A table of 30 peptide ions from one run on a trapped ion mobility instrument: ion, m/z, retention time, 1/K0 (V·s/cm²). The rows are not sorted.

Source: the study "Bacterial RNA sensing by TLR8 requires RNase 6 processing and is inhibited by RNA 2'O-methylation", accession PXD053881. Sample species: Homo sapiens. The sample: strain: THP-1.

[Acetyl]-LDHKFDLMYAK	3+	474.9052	50.6	0.785
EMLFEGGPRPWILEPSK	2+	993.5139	77.3	1.176
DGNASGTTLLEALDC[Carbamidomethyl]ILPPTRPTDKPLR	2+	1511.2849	87.2	1.522
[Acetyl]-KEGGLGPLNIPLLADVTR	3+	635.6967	88.2	0.906
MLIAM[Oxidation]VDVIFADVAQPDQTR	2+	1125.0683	92.9	1.245
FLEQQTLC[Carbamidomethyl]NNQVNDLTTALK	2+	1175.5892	72.4	1.284
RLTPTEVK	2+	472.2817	7.7	0.874
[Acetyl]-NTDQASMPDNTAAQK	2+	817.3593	18.5	1.009
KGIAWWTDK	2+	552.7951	42.0	0.853
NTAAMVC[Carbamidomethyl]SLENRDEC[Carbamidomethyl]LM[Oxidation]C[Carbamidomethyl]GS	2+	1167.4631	56.3	1.199
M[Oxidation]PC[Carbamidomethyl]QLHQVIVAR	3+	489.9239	23.2	0.848
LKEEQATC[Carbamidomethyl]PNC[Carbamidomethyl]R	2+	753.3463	7.0	0.982
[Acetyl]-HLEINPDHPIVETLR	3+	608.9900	60.4	0.910
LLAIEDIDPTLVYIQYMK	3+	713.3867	91.8	0.988
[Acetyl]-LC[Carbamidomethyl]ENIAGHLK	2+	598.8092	41.2	0.919
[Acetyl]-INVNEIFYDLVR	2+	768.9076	94.8	1.022
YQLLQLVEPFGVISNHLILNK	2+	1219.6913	91.2	1.328
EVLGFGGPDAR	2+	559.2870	43.9	0.902
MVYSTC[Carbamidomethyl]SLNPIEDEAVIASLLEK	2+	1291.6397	92.6	1.363
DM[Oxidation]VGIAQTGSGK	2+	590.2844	13.0	0.891
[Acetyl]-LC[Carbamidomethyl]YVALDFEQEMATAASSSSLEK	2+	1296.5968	93.0	1.328
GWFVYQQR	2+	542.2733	49.9	0.886
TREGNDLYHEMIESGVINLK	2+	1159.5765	71.6	1.299
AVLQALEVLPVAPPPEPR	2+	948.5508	83.4	1.191
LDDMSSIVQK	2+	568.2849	10.8	0.921
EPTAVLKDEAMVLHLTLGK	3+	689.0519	78.7	0.939
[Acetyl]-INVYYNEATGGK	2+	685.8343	53.0	0.964
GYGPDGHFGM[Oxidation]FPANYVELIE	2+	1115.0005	85.7	1.219
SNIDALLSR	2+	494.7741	45.5	0.851
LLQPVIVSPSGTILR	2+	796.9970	73.8	1.059